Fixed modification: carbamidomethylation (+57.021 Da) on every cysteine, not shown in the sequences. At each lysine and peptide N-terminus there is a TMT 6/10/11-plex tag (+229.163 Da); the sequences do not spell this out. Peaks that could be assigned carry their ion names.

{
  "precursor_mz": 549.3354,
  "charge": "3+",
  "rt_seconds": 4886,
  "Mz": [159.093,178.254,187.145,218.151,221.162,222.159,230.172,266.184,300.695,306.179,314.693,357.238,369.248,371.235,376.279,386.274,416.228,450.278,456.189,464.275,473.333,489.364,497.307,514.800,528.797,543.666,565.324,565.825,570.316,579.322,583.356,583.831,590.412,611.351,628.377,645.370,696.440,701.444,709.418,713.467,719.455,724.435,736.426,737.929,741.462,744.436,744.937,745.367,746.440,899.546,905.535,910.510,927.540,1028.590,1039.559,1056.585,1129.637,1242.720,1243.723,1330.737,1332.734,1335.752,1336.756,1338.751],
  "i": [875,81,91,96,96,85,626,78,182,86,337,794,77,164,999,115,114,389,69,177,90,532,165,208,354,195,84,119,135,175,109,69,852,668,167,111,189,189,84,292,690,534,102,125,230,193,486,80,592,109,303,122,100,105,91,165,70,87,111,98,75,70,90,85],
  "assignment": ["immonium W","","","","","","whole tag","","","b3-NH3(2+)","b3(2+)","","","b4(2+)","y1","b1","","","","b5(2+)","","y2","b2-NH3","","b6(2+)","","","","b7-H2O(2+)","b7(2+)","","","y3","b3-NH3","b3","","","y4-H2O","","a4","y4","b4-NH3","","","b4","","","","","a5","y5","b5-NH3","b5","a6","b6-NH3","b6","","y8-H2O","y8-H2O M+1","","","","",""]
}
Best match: RQNLWETLK [firm]
Mods: only the fixed ones | Chemical formula: C69[13C]8H126N18[15N]2O19 | Share of listed intensity explained: 64% | Bonds covered: 7 of 8 | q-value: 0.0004 | Taxon: Desulfitobacterium hafniense | Measured neutral mass: 1644.984 Da | Stretches of unproven order: Q2-N3

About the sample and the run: The sample under study is from Desulfitobacterium hafniense DCB-2. Experimental condition: strain: DCB-2; material: cells; extract: OFF-Gel peptide fraction; fraction: 12. The sample was digested using trypsin. Mass spectrometer: Orbitrap Fusion Lumos. Fragmentation method: HCD.